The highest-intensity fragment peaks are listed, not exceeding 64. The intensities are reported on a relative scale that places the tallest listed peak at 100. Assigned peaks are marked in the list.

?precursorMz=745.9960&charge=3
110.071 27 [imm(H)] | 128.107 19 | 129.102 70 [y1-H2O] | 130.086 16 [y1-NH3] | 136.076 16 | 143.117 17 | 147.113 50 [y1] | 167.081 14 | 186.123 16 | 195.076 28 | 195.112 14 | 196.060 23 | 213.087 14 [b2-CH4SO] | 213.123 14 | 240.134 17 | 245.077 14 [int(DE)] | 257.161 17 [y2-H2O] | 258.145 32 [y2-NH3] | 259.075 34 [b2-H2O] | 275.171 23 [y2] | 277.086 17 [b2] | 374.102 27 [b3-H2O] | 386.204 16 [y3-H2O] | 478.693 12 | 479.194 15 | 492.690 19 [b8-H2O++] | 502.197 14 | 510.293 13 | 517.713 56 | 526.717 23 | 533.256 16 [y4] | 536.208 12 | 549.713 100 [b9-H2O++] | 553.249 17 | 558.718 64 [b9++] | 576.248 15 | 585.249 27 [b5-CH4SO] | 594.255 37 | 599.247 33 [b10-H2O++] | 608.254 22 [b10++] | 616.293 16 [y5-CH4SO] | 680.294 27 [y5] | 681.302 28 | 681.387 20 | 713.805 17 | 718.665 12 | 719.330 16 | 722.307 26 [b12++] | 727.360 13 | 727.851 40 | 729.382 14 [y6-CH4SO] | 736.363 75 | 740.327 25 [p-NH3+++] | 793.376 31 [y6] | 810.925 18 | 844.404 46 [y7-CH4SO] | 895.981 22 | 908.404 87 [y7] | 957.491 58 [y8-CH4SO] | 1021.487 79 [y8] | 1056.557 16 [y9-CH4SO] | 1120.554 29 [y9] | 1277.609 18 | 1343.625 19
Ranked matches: {"EM[Oxidation]DEKTDHNVIDIM[Oxidation]EEQK": "99%"}
Modifications: oxidation on M2 and oxidation on M14
Precursor mass error: -0.4 ppm
Share of listed intensity explained: 61%
Bond coverage: 9 of 17
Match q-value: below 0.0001
Order not shown by the fragments: E1-M2, D3-N9

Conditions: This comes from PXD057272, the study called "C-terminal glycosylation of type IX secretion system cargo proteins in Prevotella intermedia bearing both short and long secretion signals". The origin of the sample is Prevotella intermedia ATCC 25611 = DSM 20706. Conditions of this sample: strain: ATCC 25611; medium: brain-heart infusion and tryptic soy broth with hemin, vitamin K and cysteine; time: 24 h growth. Proteolysis was carried out with trypsin. These spectra were measured on Orbitrap Fusion Lumos.